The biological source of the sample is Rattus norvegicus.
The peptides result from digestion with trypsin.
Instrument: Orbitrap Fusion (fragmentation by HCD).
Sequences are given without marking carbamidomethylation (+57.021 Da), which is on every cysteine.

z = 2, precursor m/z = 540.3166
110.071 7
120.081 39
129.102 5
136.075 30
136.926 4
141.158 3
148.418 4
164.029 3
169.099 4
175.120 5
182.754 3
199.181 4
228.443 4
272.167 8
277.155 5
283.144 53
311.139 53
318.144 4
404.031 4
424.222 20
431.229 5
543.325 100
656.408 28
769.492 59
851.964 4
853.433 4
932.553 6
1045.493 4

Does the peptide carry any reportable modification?
No.

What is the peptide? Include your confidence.
FYLLPALSR, firm

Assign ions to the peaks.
{"120.081": "imm(F)", "136.075": "imm(Y)", "169.099": "PA internal", "175.120": "y1", "272.167": "y5 2+", "277.155": "YL internal", "283.144": "a2", "311.139": "b2", "424.222": "b3", "543.325": "y5", "656.408": "y6", "769.492": "y7", "932.553": "y8"}